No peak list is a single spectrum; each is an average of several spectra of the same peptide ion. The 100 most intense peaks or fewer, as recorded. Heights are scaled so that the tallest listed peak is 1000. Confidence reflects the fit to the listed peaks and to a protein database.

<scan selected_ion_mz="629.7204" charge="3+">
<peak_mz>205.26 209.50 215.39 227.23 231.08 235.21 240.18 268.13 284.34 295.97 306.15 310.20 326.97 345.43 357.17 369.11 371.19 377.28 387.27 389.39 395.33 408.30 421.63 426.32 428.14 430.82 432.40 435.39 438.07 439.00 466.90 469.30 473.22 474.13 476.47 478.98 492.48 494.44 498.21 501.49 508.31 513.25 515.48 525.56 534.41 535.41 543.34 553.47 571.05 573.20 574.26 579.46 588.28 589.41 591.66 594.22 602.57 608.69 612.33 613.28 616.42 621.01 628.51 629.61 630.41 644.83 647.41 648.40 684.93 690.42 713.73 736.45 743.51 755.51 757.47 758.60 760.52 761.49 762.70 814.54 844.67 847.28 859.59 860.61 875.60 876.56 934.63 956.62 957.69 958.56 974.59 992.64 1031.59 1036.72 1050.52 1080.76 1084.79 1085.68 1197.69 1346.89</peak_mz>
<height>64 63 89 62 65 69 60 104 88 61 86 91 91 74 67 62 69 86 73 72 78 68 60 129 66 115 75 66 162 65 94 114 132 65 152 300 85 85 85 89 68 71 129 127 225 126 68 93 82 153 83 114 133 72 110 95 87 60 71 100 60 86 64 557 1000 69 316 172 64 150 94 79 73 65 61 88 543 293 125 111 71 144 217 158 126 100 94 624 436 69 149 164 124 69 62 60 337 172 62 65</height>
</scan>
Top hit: VSVVSAFIGAPVLIFLVR, 0.99
Source protein: Ferric enterobactin transport system permease protein FepD (fepD, P23876)
Matched peaks: y8 (956.62), y6 (760.52), y8 iso1 (957.69), y10 (1084.79), y5 (647.41), y8++ (478.98), y6 iso1 (761.49), y4 (534.41), y7 (859.59), y5 iso1 (648.40), y10 iso1 (1085.68), b7 (690.42), b3-H2O or y4++ (268.13), b13++ (621.01), y3 (387.27), b6 (543.34)

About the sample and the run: This sample is of Escherichia coli origin. Peptide fragmentation: HCD. The fragment scans are low resolution (about ±0.5 m/z).